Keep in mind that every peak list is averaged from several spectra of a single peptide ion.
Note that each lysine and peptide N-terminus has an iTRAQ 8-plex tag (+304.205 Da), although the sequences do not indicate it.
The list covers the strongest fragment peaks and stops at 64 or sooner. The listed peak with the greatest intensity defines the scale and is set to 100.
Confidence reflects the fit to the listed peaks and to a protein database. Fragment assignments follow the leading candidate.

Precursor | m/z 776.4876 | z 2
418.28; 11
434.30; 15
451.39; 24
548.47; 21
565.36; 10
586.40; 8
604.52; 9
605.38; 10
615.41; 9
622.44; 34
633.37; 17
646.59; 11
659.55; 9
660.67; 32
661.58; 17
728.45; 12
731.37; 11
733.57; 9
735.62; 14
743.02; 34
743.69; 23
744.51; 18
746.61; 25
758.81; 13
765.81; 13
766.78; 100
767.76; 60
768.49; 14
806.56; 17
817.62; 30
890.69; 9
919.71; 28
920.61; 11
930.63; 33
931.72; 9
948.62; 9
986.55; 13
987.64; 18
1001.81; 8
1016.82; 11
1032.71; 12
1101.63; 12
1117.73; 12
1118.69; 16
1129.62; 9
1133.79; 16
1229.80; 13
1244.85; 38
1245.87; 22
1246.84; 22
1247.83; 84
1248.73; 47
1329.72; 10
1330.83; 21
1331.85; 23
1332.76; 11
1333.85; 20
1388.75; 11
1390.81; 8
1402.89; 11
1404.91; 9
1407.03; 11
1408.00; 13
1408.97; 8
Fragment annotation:
- y1, 451.39
- y3, 565.36
- y4, 622.44
- y5, 735.62
- y6, 806.56
- y7, 919.71
- y8, 1032.71
- y9, 1133.79
- b3, 633.37
- b4, 746.61
- b5, 817.62
- b6, 930.63
- b7, 987.64
- b9, 1101.63
- y1-17, 434.30
- y4-18, 604.52
- b3-18, 615.41
- b4-18, 728.45
- a3 or y4-17, 605.38
- y7 isotope, 920.61
- b6 isotope, 931.72
Ranking:
1. NTILALGGGK | 99%
Chemical formula: C55[13C]14H122N18[15N]2O19
Calculated mass: 1550.9606 Da
Explained intensity: 30%

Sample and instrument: Source organism: Arabidopsis thaliana. Fragmentation type: CID. The fragment scans are low resolution (about ±0.5 m/z).